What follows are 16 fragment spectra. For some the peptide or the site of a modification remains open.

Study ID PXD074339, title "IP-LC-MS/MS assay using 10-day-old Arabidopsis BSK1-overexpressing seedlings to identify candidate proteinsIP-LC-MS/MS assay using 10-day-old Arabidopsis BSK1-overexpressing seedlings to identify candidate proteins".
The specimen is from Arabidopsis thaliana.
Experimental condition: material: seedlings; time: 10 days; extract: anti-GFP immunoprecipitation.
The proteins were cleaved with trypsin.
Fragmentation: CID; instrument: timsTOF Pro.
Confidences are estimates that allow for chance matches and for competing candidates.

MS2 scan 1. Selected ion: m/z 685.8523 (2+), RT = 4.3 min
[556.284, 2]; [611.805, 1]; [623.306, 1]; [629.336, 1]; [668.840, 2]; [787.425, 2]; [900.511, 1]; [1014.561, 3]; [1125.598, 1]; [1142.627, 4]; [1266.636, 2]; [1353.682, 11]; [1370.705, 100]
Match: NNQGGIGRGQGGQK
Est. probability: 60%
Assignments:
m/z 787.43: y8
m/z 900.51: y9
m/z 1014.56: y11
m/z 1125.60: y12-NH3

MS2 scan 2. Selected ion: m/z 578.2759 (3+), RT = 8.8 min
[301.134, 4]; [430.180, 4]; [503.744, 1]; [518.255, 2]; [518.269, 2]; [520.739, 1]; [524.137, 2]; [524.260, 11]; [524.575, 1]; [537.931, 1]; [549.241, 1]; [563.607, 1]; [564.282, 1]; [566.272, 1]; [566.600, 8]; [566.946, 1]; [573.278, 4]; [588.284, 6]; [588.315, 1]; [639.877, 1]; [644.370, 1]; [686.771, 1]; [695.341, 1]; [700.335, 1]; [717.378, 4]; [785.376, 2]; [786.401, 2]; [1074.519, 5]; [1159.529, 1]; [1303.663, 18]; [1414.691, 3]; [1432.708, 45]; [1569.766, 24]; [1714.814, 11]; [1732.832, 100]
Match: YHEKTPEQERMER
Est. probability: 90%
Assignments:
m/z 301.13: b2
m/z 430.18: b3
m/z 588.28: y9^2
m/z 1074.52: y8
m/z 1303.66: y10
m/z 1414.69: y11-H2O
m/z 1432.71: y11
m/z 1569.77: y12
m/z 1732.83: precursor

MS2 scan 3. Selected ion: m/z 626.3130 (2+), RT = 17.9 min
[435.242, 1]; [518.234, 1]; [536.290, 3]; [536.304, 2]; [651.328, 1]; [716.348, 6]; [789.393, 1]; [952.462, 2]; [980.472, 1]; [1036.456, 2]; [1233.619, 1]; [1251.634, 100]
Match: VVMDRDTYPR
Est. probability: 60%
Assignments:
m/z 435.24: y3
m/z 518.23: y8-H2O^2
m/z 536.29: y4
m/z 716.35: b6
m/z 789.39: y6-H2O
m/z 1036.46: y8-NH3

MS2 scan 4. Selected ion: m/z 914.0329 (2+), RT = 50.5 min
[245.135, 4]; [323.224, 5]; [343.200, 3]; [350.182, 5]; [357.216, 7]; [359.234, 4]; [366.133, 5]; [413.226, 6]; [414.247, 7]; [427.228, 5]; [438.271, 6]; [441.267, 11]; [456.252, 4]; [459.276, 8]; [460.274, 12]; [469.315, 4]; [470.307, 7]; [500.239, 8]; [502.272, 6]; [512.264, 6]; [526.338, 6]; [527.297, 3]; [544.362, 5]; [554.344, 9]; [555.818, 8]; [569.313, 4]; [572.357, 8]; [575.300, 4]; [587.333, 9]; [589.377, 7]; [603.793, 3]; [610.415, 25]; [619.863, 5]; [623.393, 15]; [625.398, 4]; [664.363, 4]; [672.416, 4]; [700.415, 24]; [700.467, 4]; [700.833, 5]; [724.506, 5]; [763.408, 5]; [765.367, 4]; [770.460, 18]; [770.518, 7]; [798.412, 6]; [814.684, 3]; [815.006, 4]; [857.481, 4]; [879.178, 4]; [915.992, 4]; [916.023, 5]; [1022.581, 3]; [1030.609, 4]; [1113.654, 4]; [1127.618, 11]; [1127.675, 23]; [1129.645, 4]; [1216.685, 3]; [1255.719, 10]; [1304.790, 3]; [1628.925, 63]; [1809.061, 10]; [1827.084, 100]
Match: MIITLQPGYSIPPLRK
Est. probability: 90%
Assignments:
m/z 245.14: b2
m/z 459.28: b4
m/z 544.36: a5
m/z 554.34: b5-H2O
m/z 555.82: y10-NH3^2
m/z 572.36: b5
m/z 610.42: y5
m/z 619.86: y11-NH3^2
m/z 672.42: a6
m/z 700.42: b6
m/z 1030.61: y9
m/z 1127.68: y10
m/z 1255.72: y11
m/z 1827.08: precursor

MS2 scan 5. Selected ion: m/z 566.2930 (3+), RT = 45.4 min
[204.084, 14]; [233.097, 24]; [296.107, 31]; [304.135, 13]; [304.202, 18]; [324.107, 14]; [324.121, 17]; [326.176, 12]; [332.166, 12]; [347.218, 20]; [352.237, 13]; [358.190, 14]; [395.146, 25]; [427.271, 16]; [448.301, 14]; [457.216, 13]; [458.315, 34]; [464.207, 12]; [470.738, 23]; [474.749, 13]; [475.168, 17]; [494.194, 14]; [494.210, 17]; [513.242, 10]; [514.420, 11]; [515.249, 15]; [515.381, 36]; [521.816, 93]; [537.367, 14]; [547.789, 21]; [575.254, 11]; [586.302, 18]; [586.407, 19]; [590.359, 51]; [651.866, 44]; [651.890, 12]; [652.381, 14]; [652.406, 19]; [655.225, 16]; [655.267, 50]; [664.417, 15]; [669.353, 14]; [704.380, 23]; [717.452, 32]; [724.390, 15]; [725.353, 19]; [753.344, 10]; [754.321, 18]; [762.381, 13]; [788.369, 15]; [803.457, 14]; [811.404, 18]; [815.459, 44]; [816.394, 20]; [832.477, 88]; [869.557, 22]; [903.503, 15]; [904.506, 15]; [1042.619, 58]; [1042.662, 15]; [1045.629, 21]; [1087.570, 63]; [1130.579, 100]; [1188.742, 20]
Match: YC[+57.0215]APYPIDMAIVRK
Est. probability: 90%
Assignments:
m/z 296.11: a2
m/z 324.11: b2
m/z 326.18: int. PID
m/z 332.17: int. APY
m/z 395.15: b3
m/z 457.22: int. PIDM
m/z 515.38: y4
m/z 521.82: y9^2
m/z 586.41: y5
m/z 651.87: y11^2
m/z 655.27: b5
m/z 717.45: y6
m/z 815.46: y7-NH3
m/z 832.48: y7
m/z 1042.62: y9

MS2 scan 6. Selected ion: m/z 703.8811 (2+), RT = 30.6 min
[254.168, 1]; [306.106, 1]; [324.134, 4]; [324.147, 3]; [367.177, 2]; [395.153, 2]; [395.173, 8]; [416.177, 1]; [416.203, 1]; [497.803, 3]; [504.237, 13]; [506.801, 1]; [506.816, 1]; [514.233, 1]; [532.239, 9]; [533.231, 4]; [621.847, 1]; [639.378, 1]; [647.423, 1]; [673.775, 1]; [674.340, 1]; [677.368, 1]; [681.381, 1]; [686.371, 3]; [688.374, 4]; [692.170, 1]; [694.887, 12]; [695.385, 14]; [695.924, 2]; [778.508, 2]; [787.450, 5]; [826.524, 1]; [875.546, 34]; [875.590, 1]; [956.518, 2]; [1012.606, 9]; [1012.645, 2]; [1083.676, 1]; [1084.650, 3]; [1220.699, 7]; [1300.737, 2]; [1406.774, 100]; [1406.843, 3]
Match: EGHAHPLTLLYR
Est. probability: 90%
Assignments:
m/z 324.13: b3
m/z 367.18: a4
m/z 395.17: b4
m/z 497.80: y8-H2O^2
m/z 504.24: a5
m/z 506.80: y8^2
m/z 532.24: b5
m/z 694.89: precursor-H2O^2
m/z 695.39: precursor-H2O^2 13C
m/z 875.55: y7
m/z 1012.61: y8
m/z 1220.70: y10
m/z 1406.77: precursor

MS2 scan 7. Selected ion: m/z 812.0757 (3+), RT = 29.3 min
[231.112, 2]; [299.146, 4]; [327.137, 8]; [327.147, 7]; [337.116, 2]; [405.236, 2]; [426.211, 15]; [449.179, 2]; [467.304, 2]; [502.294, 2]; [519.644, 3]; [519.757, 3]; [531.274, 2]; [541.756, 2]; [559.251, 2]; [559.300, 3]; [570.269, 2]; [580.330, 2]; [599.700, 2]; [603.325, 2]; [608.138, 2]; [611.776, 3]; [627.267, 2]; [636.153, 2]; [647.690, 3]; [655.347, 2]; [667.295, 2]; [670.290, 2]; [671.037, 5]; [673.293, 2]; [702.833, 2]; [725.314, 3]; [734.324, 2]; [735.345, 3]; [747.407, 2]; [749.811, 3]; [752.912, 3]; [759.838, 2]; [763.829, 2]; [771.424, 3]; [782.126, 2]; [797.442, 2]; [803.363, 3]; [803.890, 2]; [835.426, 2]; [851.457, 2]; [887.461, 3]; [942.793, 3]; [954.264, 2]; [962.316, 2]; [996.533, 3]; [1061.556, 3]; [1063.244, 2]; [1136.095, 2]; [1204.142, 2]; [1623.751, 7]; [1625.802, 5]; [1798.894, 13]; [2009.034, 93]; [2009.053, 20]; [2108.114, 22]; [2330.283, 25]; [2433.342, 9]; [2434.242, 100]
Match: YYVPLEESEKHKVEYEVHR
Est. probability: 90%
Assignments:
m/z 299.15: a2
m/z 327.14: b2
m/z 426.21: b3
m/z 835.43: y13^2
m/z 1136.10: y18^2
m/z 1798.89: y14
m/z 2009.03: y16
m/z 2108.11: y17
m/z 2434.24: precursor

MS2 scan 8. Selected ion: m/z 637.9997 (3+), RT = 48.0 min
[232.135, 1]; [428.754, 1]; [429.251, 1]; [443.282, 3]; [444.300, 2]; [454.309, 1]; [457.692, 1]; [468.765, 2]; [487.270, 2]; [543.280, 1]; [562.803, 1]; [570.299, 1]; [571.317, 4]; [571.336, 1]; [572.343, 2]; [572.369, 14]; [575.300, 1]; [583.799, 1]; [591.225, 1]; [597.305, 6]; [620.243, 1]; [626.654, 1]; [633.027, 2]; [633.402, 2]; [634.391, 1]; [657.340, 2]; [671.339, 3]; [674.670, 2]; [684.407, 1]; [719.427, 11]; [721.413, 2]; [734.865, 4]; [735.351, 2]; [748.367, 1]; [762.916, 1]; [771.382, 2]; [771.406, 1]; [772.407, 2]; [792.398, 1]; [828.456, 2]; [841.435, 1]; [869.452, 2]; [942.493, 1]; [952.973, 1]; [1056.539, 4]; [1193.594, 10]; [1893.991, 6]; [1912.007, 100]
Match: WREALDGLDHFQIVGR
Est. probability: 90%
Assignments:
m/z 428.75: y7^2
m/z 444.30: y4
m/z 543.28: b4
m/z 562.80: y10-NH3^2
m/z 571.32: y10^2
m/z 572.37: y5
m/z 597.31: b10^2
m/z 719.43: y6
m/z 734.87: b12^2
m/z 771.38: b6
m/z 869.45: b15^2
m/z 1056.54: b9
m/z 1193.59: b10
m/z 1912.01: precursor

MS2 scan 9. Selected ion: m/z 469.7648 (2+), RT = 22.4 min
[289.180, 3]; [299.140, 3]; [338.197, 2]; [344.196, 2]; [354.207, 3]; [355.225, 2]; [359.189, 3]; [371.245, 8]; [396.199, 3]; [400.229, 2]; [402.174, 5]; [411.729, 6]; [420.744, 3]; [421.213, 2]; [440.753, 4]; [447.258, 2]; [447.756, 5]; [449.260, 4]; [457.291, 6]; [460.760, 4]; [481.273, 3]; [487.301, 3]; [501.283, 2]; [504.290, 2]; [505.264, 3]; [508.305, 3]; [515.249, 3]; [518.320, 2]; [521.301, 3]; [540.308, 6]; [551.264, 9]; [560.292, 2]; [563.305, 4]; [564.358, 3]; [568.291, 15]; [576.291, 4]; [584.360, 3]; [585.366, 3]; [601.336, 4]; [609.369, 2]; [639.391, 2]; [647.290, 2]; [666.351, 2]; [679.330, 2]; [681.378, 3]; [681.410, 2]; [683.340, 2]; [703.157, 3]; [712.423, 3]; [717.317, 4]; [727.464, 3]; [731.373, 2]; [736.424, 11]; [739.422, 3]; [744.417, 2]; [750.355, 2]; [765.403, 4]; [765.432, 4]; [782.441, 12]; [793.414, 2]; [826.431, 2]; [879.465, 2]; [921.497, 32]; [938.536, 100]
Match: RTYFPVR
Est. probability: 75%
Assignments:
m/z 354.21: y3-NH3
m/z 371.25: y3
m/z 421.21: b3
m/z 460.76: precursor-H2O^2
m/z 501.28: y4-NH3
m/z 551.26: b4-NH3
m/z 568.29: b4
m/z 681.38: y5
m/z 765.40: y6-NH3

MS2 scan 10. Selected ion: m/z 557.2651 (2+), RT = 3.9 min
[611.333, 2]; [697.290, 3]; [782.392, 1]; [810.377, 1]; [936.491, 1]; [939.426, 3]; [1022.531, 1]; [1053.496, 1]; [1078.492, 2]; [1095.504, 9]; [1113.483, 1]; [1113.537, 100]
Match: C[+57.0215]GERGHIER
Est. probability: 90%
Assignments:
m/z 611.33: y5
m/z 697.29: b6
m/z 810.38: b7
m/z 939.43: b8

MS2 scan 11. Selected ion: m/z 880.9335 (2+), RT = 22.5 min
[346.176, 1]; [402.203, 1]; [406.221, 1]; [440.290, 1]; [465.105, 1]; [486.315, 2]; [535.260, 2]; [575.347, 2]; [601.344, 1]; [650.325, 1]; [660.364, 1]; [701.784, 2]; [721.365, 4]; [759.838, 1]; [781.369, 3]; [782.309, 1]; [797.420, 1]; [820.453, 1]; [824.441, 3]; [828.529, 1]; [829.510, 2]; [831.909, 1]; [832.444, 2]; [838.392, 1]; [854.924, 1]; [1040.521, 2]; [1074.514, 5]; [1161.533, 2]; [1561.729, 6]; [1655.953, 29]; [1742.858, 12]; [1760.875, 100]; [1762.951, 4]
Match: VVSSLNSHTDSVEC[+57.0215]VK
Est. probability: 90%
Assignments:
m/z 406.22: y3
m/z 535.26: y4
m/z 721.37: y6
m/z 824.44: b8
m/z 1040.52: b10
m/z 1074.51: y9
m/z 1161.53: y10
m/z 1760.88: precursor

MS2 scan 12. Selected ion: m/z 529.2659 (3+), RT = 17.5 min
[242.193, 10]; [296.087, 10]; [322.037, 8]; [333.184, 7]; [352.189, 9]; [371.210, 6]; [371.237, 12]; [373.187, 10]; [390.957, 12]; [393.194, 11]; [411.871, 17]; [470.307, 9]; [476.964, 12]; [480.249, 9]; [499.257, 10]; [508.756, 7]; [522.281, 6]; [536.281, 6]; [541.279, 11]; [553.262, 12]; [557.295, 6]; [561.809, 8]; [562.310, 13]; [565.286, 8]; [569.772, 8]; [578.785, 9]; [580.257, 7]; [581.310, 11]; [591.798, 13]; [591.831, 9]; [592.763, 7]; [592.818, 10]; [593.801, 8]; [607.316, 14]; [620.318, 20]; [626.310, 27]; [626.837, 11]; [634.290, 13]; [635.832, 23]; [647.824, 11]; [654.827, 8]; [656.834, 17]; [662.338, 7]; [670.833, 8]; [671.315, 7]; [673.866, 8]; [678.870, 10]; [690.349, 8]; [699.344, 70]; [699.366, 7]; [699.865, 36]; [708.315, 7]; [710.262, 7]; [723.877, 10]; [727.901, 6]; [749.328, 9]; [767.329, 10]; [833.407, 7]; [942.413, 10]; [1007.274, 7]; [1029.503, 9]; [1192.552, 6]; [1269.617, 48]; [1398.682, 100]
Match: IKEDAPRQDESAGLG
Est. probability: 90%
Assignments:
m/z 371.24: b3
m/z 557.30: b5
m/z 591.80: b10^2
m/z 626.31: b11-H2O^2
m/z 670.83: b12^2
m/z 690.35: b13-H2O^2
m/z 699.34: b13^2
m/z 1029.50: y10
m/z 1269.62: b11

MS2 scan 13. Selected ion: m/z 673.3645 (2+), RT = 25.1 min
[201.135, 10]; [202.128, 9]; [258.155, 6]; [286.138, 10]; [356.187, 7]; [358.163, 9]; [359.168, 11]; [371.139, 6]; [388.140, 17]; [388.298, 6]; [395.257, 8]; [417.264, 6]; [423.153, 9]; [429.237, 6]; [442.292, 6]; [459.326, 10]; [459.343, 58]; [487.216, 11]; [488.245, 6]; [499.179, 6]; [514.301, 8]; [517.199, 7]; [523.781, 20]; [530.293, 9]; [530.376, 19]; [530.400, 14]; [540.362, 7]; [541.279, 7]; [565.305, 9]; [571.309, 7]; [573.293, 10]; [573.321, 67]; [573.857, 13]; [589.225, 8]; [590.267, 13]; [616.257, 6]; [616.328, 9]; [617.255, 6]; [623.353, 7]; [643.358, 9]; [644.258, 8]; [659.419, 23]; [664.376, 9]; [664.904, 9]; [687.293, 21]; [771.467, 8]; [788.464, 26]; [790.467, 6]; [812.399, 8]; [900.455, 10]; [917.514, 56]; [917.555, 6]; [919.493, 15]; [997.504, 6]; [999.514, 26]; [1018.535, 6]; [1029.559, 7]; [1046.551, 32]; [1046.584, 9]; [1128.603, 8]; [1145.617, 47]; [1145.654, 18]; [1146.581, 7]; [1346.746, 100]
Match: TVVEEEEAKLAK
Est. probability: 99%
Assignments:
m/z 358.16: int. VEE
m/z 388.14: int. EEE
m/z 429.24: b4
m/z 459.33: y4
m/z 523.78: y9^2
m/z 530.38: y5
m/z 573.32: y10^2
m/z 659.42: y6
m/z 664.38: precursor-H2O^2
m/z 788.46: y7
m/z 917.51: y8
m/z 997.50: b9-H2O
m/z 1046.55: y9
m/z 1128.60: b10
m/z 1145.62: y10

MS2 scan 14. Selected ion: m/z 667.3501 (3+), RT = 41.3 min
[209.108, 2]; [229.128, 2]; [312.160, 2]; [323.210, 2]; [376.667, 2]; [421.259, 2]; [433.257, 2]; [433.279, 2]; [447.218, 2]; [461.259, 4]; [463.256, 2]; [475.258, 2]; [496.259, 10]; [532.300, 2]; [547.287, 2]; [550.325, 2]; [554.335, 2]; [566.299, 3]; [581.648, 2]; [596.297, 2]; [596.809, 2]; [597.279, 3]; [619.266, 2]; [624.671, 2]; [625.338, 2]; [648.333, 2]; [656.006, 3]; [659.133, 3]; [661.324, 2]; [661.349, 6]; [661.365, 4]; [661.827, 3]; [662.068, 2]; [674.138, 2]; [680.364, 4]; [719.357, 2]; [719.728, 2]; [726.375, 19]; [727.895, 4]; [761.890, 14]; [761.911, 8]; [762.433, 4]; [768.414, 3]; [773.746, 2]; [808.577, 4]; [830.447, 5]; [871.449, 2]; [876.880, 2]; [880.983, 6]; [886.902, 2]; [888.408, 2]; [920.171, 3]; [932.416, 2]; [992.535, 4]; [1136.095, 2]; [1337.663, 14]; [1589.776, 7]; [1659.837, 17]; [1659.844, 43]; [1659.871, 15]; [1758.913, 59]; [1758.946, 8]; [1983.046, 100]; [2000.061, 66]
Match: QIVHALFAEVPDRYGER
Est. probability: 90%
Assignments:
m/z 312.16: int. VPD
m/z 323.21: b3-H2O
m/z 421.26: int. IVHA
m/z 461.26: b4-NH3
m/z 496.26: y8^2
m/z 532.30: b5-NH3
m/z 596.30: y10^2
m/z 624.67: y16^3
m/z 661.32: y11-NH3^2
m/z 661.35: precursor-H2O^3
m/z 661.83: y11-NH3^2 13C
m/z 726.38: y12^2
m/z 761.89: y13^2
m/z 871.45: y15-NH3^2
m/z 992.54: b9-NH3
m/z 1659.84: y14
m/z 1758.91: y15
m/z 2000.06: precursor

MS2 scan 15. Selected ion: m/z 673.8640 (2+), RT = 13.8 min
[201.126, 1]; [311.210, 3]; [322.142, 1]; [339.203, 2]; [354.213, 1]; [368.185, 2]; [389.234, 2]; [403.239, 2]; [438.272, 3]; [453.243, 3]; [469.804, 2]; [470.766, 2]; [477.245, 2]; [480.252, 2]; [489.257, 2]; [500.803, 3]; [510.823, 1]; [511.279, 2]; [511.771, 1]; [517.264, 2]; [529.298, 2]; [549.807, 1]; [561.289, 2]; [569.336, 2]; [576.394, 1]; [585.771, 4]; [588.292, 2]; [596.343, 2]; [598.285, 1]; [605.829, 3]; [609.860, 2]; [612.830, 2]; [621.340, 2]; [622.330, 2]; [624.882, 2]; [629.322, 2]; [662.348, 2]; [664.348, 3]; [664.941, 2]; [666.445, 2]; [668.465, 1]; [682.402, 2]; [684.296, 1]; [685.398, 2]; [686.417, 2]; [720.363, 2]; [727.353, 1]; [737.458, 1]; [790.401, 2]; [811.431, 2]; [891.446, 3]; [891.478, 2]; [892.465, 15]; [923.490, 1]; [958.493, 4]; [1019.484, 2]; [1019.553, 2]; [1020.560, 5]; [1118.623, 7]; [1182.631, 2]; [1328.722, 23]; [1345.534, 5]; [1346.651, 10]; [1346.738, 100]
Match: EVVKTQSGELEK
Est. probability: 90%
Assignments:
m/z 201.13: a2
m/z 389.23: y3
m/z 438.27: b4-H2O
m/z 662.35: y6
m/z 685.40: b6
m/z 790.40: y7
m/z 811.43: b8-H2O
m/z 891.45: y8
m/z 958.49: b9
m/z 1019.55: y9
m/z 1118.62: y10
m/z 1182.63: b11-H2O
m/z 1346.74: precursor

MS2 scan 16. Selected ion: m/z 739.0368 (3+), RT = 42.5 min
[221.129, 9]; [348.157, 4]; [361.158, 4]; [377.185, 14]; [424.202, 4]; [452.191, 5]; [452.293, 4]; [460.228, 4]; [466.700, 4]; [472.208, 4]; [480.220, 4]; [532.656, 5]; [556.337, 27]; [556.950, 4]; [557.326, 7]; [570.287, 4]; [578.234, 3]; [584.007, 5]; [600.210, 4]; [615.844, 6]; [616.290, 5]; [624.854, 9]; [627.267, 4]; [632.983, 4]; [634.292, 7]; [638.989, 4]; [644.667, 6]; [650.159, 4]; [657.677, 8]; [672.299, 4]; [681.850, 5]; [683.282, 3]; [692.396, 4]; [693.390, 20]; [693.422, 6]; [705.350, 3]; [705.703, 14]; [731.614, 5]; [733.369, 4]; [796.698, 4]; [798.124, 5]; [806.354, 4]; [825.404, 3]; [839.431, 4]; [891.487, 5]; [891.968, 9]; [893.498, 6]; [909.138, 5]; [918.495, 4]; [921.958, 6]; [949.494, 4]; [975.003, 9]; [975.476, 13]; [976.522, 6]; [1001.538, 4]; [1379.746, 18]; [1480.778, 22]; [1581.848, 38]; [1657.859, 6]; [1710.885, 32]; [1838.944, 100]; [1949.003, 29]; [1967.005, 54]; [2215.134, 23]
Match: TFQGAETTMQNLTVHPNIGR
Est. probability: 90%
Assignments:
m/z 221.13: a2
m/z 361.16: int. TMQ
m/z 377.19: b3
m/z 615.84: y11-H2O^2
m/z 616.29: b6-H2O
m/z 624.85: y11^2
m/z 634.29: b6
m/z 693.39: y6
m/z 733.37: precursor-NH3^3
m/z 893.50: y8
m/z 975.00: y18-H2O^2
m/z 1379.75: y12
m/z 1480.78: y13
m/z 1581.85: y14
m/z 1710.89: y15
m/z 1838.94: y17
m/z 1949.00: y18-H2O
m/z 1967.01: y18
m/z 2215.13: precursor